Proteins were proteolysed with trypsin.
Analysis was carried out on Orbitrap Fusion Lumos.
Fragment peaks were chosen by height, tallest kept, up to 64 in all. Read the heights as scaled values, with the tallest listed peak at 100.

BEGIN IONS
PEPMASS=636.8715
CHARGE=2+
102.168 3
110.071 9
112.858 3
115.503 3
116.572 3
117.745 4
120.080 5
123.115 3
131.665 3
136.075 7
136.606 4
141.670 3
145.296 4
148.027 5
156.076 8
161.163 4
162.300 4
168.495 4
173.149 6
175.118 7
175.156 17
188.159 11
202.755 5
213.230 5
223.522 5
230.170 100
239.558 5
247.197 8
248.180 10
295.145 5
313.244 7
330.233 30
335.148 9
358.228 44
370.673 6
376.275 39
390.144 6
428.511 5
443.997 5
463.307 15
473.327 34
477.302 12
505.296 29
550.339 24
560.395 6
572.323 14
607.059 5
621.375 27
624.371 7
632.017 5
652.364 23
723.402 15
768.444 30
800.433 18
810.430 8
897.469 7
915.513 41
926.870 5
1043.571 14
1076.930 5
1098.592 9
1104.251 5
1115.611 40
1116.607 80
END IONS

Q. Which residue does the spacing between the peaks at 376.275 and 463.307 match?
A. Gap: 87.032 | Match: serine (S) | Residue mass: 87.032

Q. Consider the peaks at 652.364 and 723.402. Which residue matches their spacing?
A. They sit 71.038 apart, and that matches alanine (A) (residue mass 71.037).

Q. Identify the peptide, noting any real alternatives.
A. (tmt)-QFFASSK(tmt)
ID confidence: almost certain

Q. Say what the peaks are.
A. imm(F) (120.080), cleaved tag (230.170), int(FF) (295.145), a1 (330.233), b1 (358.228), y1 (376.275), y2 (463.307), a2 (477.302), b2 (505.296), y3 (550.339), y4 (621.375), a3 (624.371), b3 (652.364), b4 (723.402), y5 (768.444), b5 (810.430), b6 (897.469), y6 (915.513)

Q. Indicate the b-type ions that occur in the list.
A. b1, b2, b3, b4, b5 and b6.